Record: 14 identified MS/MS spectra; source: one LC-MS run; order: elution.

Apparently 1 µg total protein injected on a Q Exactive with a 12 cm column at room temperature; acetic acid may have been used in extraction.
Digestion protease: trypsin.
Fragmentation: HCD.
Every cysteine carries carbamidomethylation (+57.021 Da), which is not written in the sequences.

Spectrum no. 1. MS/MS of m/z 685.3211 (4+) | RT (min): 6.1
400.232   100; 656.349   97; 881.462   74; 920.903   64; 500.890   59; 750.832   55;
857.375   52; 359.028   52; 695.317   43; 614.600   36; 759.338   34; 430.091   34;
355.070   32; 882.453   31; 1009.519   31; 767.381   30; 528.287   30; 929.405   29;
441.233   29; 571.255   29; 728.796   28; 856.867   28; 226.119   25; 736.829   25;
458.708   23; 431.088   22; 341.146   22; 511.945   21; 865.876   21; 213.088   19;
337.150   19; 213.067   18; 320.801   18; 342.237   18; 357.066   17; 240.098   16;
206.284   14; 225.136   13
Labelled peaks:
  400.232 y3 +PQR
  528.287 y4 +Q
  656.349 y5 +Q
  881.462 y7 +PQ
  441.233 y7++
  1009.519 y8 +Q
  695.317 b11++
  759.338 b12++ +Q
  929.405 b15++ +PDQ
  767.381 y6-NH3
  750.832 b12-NH3++
  856.867 b14-NH3++
  920.903 b15-NH3++
  213.088 int(PD)
  226.119 int(QP)
  341.146 int(QPD)
  857.375 b14-NH3++ M+1
Sequences that fit:
1) QAQEQHHQQHHQPDQPQQQPQR | fairly high
Modified residues: none
Error: -0.5 ppm
Share of listed intensity explained: 58%
Cleavages seen: 7 of 21
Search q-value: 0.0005

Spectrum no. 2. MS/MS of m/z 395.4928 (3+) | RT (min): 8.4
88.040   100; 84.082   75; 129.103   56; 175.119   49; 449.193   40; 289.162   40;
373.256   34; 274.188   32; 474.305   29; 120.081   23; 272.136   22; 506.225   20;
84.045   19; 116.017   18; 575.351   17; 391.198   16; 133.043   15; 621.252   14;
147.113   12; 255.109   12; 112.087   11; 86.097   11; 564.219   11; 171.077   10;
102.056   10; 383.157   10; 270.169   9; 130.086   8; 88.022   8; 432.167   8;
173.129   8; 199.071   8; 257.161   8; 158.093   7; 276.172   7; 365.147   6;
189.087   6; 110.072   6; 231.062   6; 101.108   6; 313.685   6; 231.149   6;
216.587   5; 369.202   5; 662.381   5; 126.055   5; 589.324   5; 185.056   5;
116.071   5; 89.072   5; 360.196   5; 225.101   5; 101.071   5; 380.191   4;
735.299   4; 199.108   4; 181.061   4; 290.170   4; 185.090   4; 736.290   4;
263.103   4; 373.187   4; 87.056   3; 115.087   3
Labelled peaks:
  175.119 y1 +R
  289.162 y2 +N
  449.193 y3 +C
  225.101 y3++
  564.219 y4 +D
  276.172 b2 +KF
  391.198 b3 +D
  506.225 b4 +D
  621.252 b5 +D
  158.093 y1-NH3
  272.136 y2-NH3
  432.167 y3-NH3
  216.587 y3-NH3++
  373.187 b3-H2O
  101.108 a1
  84.082 immonium K-NH3
  87.056 immonium N
  88.040 immonium D
  112.087 immonium R-NH3
  120.081 immonium F
  133.043 immonium C(cam)
Sequences that fit:
1) KFDDDDCNR | high
Modified residues: only the fixed ones
Error: +0.1 ppm
Share of listed intensity explained: 52%
Cleavages seen: 7 of 8
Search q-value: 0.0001
Probable second peptide in the scan: ESTTVVR, charge 2, m/z 396.22; its peaks: y2 274.188, y3 373.256, y4 474.305, y5 575.351, y6 662.381

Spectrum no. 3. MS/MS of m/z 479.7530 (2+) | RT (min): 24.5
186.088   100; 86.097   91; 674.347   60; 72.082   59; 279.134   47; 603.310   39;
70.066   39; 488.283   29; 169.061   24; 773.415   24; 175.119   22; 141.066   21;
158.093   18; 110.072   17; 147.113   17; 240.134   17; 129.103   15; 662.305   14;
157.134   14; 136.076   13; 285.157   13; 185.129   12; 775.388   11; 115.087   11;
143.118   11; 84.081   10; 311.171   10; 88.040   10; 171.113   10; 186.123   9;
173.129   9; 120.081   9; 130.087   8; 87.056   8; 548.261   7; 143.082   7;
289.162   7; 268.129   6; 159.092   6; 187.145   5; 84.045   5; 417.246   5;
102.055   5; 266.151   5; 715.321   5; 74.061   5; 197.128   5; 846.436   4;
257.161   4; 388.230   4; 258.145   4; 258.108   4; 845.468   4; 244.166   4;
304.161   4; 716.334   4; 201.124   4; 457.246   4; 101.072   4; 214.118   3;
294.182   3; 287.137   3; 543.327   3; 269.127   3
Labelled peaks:
  175.119 y1 +R
  304.161 y2 +E
  417.246 y3 +L
  488.283 y4 +A
  603.310 y5 +D
  674.347 y6 +A
  773.415 y7 +V
  186.088 b2 +AN
  285.157 b3 +V
  287.137 y2-NH3
  169.061 b2-NH3
  268.129 b3-NH3
  158.093 a2
  257.161 a3
  143.118 int(VA-CO)
  157.134 int(AL-CO)
  171.113 int(VA)
  185.129 int(AL)
  186.123 int(NV-CO)
  214.118 int(NV)
  258.108 int(ADA)
  72.082 immonium V
  84.045 immonium E-H2O
  86.097 immonium L/I
  87.056 immonium N
  88.040 immonium D
  102.055 immonium E
Sequences that fit:
1) ANVADALER | high
Modified residues: none
Error: +3.6 ppm
Share of listed intensity explained: 62%
Cleavages seen: 7 of 8
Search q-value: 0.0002

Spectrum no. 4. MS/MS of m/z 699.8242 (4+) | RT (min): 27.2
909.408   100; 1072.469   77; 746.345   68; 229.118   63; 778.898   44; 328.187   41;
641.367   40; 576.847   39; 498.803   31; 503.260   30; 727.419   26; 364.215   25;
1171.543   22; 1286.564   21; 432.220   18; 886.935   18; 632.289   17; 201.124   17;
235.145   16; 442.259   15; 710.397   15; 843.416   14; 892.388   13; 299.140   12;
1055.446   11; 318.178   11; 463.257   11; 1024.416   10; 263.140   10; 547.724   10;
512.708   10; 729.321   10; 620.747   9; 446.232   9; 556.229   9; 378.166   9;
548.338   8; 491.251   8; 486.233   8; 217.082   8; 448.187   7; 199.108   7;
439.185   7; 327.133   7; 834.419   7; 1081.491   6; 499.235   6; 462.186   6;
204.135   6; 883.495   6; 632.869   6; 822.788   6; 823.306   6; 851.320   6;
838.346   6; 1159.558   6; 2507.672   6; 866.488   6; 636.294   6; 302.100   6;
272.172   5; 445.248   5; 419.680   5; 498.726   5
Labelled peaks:
  272.172 y2 +PR
  727.419 y6
  364.215 y6++
  883.495 y8 +GV
  442.259 y8++
  498.803 y9++ +L
  548.338 y10++ +V
  576.847 y11++ +G
  641.367 y12++ +E
  778.898 y14++ +CD
  843.416 y15++ +E
  886.935 y16++ +S
  199.108 b2 +TP
  499.235 b4 +YH
  636.294 b5 +H
  838.346 b7 +SD
  419.680 b7++
  448.187 b8++ +G
  1024.416 b9 +E
  512.708 b9++
  556.229 b10++ +S
  620.747 b11++ +E
  822.788 b14++ +CDE
  851.320 b15++ +G
  710.397 y6-NH3
  866.488 y8-NH3
  834.419 y15-H2O++
  1072.469 y20-NH3++
  439.185 b8-H2O++
  217.082 int(ES)
  302.100 int(DGE)
Sequences that fit:
1) TPYHHSDGESECDEGVLGVPTTRPR | high
Modified residues: only the fixed ones
Error: +3.8 ppm
Share of listed intensity explained: 45%
Cleavages seen: 15 of 24
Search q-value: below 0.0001
Probable second peptide in the scan: IDVYYNEANNGK, charge 2, m/z 700.33; its peaks: y2 204.135, b2 229.118, y3 318.178, b3 328.187, y4 432.220, b4 491.251, y5 503.260, y7 746.345, y8 909.408, y10 1171.543, y11 1286.564

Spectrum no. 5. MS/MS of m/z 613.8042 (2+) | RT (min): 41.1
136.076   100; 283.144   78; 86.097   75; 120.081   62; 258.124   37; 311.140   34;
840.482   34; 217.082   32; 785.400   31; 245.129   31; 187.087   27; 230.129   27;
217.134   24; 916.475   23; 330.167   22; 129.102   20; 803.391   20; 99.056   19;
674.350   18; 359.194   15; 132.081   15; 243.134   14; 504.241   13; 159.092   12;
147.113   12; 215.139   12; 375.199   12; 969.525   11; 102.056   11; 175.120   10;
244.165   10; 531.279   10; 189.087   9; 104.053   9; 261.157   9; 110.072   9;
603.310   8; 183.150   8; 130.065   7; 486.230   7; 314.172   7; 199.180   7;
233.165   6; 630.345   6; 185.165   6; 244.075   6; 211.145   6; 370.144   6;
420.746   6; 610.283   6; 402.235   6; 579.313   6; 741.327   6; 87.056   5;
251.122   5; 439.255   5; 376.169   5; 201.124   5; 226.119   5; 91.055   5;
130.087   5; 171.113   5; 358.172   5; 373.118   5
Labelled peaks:
  147.113 y1 +K
  261.157 y2 +N
  375.199 y3 +N
  504.241 y4 +E
  603.310 y5 +V
  674.350 y6 +A
  803.391 y7 +E
  916.475 y8 +L
  311.140 b2 +YF
  129.102 y1-H2O
  130.087 y1-NH3
  358.172 y3-NH3
  486.230 y4-H2O
  283.144 a2
  171.113 int(AV)
  215.139 int(LE-CO)
  243.134 int(LE)
  314.172 int(LEA)
  86.097 immonium L/I
  87.056 immonium N
  102.056 immonium E
  120.081 immonium F
  136.076 immonium Y
Sequences that fit:
1) YFLEAVENNK | fairly high
Modified residues: none
Error: -3.3 ppm
Share of listed intensity explained: 52%
Cleavages seen: 8 of 9
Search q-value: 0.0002
Probable second peptide in the scan: AWEPLVESAPK, charge 2, m/z 613.83; its peaks: y2 244.165, b2 258.124, y4 402.235, y5 531.279, y6 630.345, y8 840.482, y9 969.525

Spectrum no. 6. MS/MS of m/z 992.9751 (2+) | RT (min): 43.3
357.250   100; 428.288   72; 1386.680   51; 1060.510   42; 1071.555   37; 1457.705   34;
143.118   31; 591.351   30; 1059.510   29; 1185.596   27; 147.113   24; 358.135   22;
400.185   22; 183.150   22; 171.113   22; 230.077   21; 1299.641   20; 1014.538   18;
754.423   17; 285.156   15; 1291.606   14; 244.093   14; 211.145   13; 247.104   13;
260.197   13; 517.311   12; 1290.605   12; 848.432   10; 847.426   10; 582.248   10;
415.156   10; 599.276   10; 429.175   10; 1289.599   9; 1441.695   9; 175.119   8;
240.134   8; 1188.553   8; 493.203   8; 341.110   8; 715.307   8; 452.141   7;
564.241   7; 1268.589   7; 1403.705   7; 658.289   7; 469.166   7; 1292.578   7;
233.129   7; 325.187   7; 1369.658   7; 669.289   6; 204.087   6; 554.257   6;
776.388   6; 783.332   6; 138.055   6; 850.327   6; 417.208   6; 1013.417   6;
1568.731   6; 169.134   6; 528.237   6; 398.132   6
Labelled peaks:
  147.113 y1 +K
  260.197 y2 +I
  357.250 y3 +P
  428.288 y4 +A
  591.351 y5 +Y
  1014.538 y8 +PYY
  1071.555 y9 +G
  1185.596 y10 +N
  1299.641 y11 +N
  1386.680 y12 +S
  1457.705 y13 +A
  171.113 b2 +GI
  285.156 b3 +N
  400.185 b4 +D
  528.237 b5 +Q
  599.276 b6 +A
  1369.658 y12-NH3
  1568.731 y14-NH3
  582.248 b6-NH3
  669.289 b7-NH3
  783.332 b8-NH3
  143.118 a2
  183.150 int(PI-CO)
  211.145 int(PI)
  230.077 int(ND)
  244.093 int(DQ)
  358.135 int(NDQ)
  429.175 int(NDQA)
  658.289 int(PYYYA)
Sequences that fit:
1) GINDQASNNGPYYYAPIK | high
Modified residues: none
Error: +1.5 ppm
Share of listed intensity explained: 66%
Cleavages seen: 14 of 17
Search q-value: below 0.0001

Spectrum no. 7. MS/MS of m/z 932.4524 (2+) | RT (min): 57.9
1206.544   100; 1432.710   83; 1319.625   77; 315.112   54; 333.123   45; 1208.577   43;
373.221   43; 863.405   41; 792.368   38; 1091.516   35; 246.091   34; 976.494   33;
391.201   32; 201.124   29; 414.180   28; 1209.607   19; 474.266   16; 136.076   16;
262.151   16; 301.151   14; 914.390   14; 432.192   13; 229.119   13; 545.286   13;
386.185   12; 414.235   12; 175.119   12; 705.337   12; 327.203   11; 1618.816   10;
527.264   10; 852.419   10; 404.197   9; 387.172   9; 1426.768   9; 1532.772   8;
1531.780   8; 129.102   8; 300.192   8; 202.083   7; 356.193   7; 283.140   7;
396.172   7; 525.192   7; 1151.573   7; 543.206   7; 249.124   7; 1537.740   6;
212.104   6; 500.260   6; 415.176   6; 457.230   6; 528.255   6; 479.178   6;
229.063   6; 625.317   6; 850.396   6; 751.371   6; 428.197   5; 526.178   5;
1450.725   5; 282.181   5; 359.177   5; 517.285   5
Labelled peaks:
  175.119 y1 +R
  373.221 y3 +PT
  474.266 y4 +T
  705.337 y6 +CA
  792.368 y7 +S
  863.405 y8 +A
  976.494 y9 +L
  1091.516 y10 +D
  1206.544 y11 +D
  1319.625 y12 +I
  1432.710 y13 +L
  1531.780 y14 +V
  1618.816 y15 +S
  246.091 b2 +MN
  333.123 b3 +S
  432.192 b4 +V
  356.193 y3-NH3
  229.063 b2-NH3
  315.112 b3-H2O
  414.180 b4-H2O
  527.264 b5-H2O
  404.197 a4
  201.124 int(ID-CO)
  202.083 int(NS)
  229.119 int(ID)
  282.181 int(SVL-H2O)
  283.140 int(NSV-H2O)
  300.192 int(SVL)
  301.151 int(NSV)
  414.235 int(NSVL)
  457.230 int(LIDD)
  1532.772 y14 M+1
Sequences that fit:
1) MNSVLIDDLASCATPTR | high
Modified residues: only the fixed ones
Error: +1.9 ppm
Share of listed intensity explained: 72%
Cleavages seen: 13 of 16
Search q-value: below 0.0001

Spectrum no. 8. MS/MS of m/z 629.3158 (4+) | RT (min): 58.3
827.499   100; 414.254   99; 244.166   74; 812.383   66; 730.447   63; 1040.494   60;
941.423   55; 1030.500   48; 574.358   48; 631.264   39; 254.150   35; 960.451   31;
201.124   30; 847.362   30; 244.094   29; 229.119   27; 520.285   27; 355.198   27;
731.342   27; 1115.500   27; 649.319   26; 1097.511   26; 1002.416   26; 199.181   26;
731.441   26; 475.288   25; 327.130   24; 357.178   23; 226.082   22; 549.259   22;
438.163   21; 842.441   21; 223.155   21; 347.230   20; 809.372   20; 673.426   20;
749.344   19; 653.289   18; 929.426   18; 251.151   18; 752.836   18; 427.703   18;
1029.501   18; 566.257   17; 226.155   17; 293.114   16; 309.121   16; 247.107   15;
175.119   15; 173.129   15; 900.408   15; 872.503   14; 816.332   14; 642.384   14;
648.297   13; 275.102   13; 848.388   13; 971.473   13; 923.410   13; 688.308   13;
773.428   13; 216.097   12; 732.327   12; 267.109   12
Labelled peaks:
  347.230 y3 +SIK
  475.288 y4 +Q
  574.358 y5 +V
  673.426 y6 +V
  730.447 y7 +G
  827.499 y8 +P
  414.254 y8++
  244.094 b2 +EN
  226.082 b2-H2O
  327.130 b3-H2O
  216.097 a2
  254.150 int(VPG)
Sequences that fit:
1) ENTEGEYSGIEHEIVPGVVQSIK | fairly high
Modified residues: none
Error: +2.2 ppm
Share of listed intensity explained: 29%
Cleavages seen: 7 of 22
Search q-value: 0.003

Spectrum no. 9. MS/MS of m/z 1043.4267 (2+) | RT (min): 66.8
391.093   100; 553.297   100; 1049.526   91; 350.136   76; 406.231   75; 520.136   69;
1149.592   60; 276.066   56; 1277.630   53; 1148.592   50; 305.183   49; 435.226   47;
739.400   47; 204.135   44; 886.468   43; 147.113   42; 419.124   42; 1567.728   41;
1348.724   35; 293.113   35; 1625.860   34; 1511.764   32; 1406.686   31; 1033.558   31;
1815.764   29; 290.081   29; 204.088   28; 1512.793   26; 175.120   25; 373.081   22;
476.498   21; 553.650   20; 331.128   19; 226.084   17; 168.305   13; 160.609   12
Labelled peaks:
  147.113 y1 +K
  204.135 y2 +G
  305.183 y3 +T
  406.231 y4 +T
  553.297 y5 +F
  739.400 y7 +SV
  886.468 y8 +F
  1049.526 y9 +Y
  1148.592 y10 +V
  1406.686 y12 +EE
  276.066 b2 +CD
  391.093 b3 +D
  520.136 b4 +E
  435.226 y8-NH3++
  373.081 b3-H2O
  290.081 int(EC)
  419.124 int(ECE)
  1149.592 y10 M+1
Sequences that fit:
1) CDDECEEVYFSVFTTGK | high
Modified residues: only the fixed ones
Error: +2.2 ppm
Share of listed intensity explained: 65%
Cleavages seen: 13 of 16
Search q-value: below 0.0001

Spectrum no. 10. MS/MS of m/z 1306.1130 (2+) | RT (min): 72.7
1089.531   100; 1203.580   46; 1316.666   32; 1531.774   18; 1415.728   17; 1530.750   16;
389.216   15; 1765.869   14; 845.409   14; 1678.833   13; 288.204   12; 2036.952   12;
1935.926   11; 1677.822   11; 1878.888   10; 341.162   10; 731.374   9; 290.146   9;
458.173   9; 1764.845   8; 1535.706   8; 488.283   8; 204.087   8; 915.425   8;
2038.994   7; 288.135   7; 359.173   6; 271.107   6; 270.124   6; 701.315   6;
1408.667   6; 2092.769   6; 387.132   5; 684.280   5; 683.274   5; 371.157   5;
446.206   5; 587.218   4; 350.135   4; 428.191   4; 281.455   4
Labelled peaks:
  290.146 y2 +DR
  389.216 y3 +V
  488.283 y4 +V
  731.374 y6 +NE
  845.409 y7 +N
  1089.531 y9 +PF
  1203.580 y10 +N
  1316.666 y11 +L
  1415.728 y12 +V
  1530.750 y13 +D
  1677.822 y14 +F
  1764.845 y15 +S
  1878.888 y16 +N
  1935.926 y17 +G
  2036.952 y18 +T
  288.135 b2 +WT
  359.173 b3 +A
  446.206 b4 +S
  270.124 b2-H2O
  341.162 b3-H2O
  428.191 b4-H2O
  350.135 int(SFD)
  1678.833 y14 M+1
Sequences that fit:
1) WTASETGNSFDVLNPFNNEVVDR | high
Modified residues: none
Error: +4.9 ppm
Share of listed intensity explained: 73%
Cleavages seen: 18 of 22
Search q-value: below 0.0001

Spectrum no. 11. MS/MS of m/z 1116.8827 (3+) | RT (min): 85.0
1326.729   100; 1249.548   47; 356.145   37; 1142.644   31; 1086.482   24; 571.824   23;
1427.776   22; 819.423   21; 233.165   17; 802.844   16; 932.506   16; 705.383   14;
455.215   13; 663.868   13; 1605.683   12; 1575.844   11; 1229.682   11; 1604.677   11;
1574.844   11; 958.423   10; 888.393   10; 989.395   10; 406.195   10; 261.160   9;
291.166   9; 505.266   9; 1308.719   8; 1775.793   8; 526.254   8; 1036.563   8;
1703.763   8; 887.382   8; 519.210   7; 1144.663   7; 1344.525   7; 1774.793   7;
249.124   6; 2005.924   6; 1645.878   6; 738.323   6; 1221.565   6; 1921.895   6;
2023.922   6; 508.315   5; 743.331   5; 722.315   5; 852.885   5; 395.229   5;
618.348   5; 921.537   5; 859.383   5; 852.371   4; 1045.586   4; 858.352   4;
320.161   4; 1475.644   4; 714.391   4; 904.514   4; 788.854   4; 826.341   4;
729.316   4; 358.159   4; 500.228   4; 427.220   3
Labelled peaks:
  291.166 y3 +SGK
  406.195 y4 +D
  505.266 y5 +V
  618.348 y6 +L
  705.383 y7 +S
  819.423 y8 +N
  932.506 y9 +L
  1045.586 y10 +L
  1142.644 y11 +P
  571.824 y11++
  1229.682 y12 +S
  1326.729 y13 +P
  663.868 y13++
  1427.776 y14 +T
  714.391 y14++
  1574.844 y15 +F
  1645.878 y16 +A
  261.160 b2 +FI
  887.382 b7
  958.423 b8 +A
  1086.482 b9 +Q
  1249.548 b10 +Y
  1475.644 b12 +PE
  738.323 b12++
  1604.677 b13 +E
  802.844 b13++
  1703.763 b14 +V
  852.371 b14++
  1774.793 b15 +A
  1308.719 y13-H2O
  729.316 b12-H2O++
  233.165 a2
  249.124 int(FT)
  320.161 int(AFT)
  356.145 int(PEE)
  358.159 int(EEV)
  395.229 int(PSPL)
  455.215 int(PEEV)
  500.228 int(HAQY)
  508.315 int(PSPLL)
  519.210 int(YPEE)
  526.254 int(PEEVA)
  1575.844 y15 M+1
  1605.683 b13 M+1
  1775.793 b15 M+1
Sequences that fit:
1) FIMDGWHAQYPEEVAFTPSPLLNSLVDSGK | high
Modified residues: none
Error: +2.7 ppm
Share of listed intensity explained: 85%
Cleavages seen: 21 of 29
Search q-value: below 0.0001

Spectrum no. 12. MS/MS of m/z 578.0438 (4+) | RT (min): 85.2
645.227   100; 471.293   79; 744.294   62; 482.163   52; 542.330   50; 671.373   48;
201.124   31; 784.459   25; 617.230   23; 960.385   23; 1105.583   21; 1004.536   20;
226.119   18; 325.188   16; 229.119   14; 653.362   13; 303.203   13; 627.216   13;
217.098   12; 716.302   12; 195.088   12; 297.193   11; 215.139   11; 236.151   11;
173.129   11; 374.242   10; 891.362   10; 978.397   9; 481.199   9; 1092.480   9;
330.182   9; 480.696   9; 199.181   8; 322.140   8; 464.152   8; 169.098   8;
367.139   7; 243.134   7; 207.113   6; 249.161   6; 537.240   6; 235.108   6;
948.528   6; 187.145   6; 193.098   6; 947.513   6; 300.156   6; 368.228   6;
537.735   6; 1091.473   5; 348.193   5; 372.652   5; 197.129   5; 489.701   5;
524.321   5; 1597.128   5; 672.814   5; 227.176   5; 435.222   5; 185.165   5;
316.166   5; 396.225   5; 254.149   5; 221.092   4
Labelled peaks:
  303.203 y3 +GVK
  374.242 y4 +A
  471.293 y5 +P
  236.151 y5++
  542.330 y6 +A
  671.373 y7 +E
  784.459 y8 +L
  947.513 y9 +Y
  1004.536 y10 +G
  1105.583 y11 +T
  195.088 b2 +HG
  367.139 b4 +GD
  482.163 b5 +D
  645.227 b6 +Y
  744.294 b7 +V
  372.652 b7++
  891.362 b8 +F
  978.397 b9 +S
  489.701 b9++
  1091.473 b10 +L
  653.362 y7-H2O
  464.152 b5-H2O
  627.216 b6-H2O
  960.385 b9-H2O
  480.696 b9-H2O++
  537.240 b10-H2O++
  672.814 b13-H2O++
  617.230 a6
  716.302 a7
  169.098 int(AP)
  173.129 int(SL-CO)
  187.145 int(LT-CO)
  193.098 int(GY-CO)
  197.129 int(LT-H2O)
  199.181 int(LL-CO)
  201.124 int(SL)
  207.113 int(FS-CO)
  215.139 int(LT)
  217.098 int(FS-H2O)
  221.092 int(GY)
  226.119 int(PAG)
  227.176 int(LL)
  235.108 int(FS)
  243.134 int(LE)
  322.140 int(TGY)
  325.188 int(PAGV)
  330.182 int(FSL-H2O)
  348.193 int(FSL)
  435.222 int(LTGY)
  481.199 b9-H2O++ M+1
Sequences that fit:
1) HGGDDYVFSLLTGYLEAPAGVK | high
Modified residues: none
Error: +3.7 ppm
Share of listed intensity explained: 90%
Cleavages seen: 17 of 21
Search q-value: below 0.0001

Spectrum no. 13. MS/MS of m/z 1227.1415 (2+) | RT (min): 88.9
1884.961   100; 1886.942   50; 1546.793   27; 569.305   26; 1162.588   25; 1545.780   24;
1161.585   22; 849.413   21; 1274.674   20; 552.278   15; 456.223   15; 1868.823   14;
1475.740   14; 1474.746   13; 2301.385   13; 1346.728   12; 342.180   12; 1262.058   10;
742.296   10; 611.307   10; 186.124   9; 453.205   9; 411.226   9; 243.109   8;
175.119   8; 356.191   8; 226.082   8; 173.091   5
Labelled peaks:
  175.119 y1 +R
  849.413 y8
  1161.585 y11 +AQI
  1274.674 y12 +I
  1474.746 y14 +EA
  1545.780 y15 +A
  1884.961 y18 +PEI
  342.180 b3 +NVQ
  456.223 b4 +N
  569.305 b5 +L
  552.278 b5-NH3
  1162.588 b11-NH3
  186.124 a2
  243.109 int(QN)
  356.191 int(QNL)
  411.226 int(PEIA)
  611.307 int(PEIAEA)
  1475.740 y14 M+1
  1546.793 y15 M+1
Sequences that fit:
1) NVQNLPEIAEAIAQIANTTSAER | fairly high
Modified residues: none
Error: +5.2 ppm
Share of listed intensity explained: 75%
Cleavages seen: 9 of 22
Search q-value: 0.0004

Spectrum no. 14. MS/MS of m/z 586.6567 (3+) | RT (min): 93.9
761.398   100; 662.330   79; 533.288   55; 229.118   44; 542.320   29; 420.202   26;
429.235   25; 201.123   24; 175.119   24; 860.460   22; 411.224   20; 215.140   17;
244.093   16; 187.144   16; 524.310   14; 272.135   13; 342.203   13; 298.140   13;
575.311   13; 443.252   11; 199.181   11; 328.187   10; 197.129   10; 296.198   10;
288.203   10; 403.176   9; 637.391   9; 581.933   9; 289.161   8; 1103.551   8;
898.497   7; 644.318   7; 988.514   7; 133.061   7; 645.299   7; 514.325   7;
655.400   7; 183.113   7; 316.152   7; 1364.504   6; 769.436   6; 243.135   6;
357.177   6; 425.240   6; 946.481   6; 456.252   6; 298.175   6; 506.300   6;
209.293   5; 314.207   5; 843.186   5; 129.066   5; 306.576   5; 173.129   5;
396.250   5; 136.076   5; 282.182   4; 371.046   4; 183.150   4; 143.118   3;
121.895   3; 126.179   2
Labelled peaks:
  175.119 y1 +R
  289.161 y2 +N
  420.202 y3 +M
  533.288 y4 +I
  662.330 y5 +E
  761.398 y6 +V
  860.460 y7 +V
  1103.551 y9 +DQ
  229.118 b2 +ID
  328.187 b3 +V
  429.235 b4 +T
  542.320 b5 +L
  655.400 b6 +L
  898.497 b8 +DQ
  272.135 y2-NH3
  403.176 y3-NH3
  644.318 y5-H2O
  645.299 y5-NH3
  411.224 b4-H2O
  524.310 b5-H2O
  637.391 b6-H2O
  201.123 a2
  514.325 a5
  187.144 int(TL-CO)
  197.129 int(TL-H2O)
  215.140 int(TL)
  243.135 int(EI)
  244.093 int(DQ)
  296.198 int(VTL-H2O)
  298.140 int(DVT-H2O)
  314.207 int(VTL)
  316.152 int(DVT)
  342.203 int(LLD)
  357.177 int(LDQ)
  443.252 int(TLLD)
Sequences that fit:
1) IDVTLLDQVVEIMNR | high
Modified residues: none
Error: +5.1 ppm
Share of listed intensity explained: 81%
Cleavages seen: 12 of 14
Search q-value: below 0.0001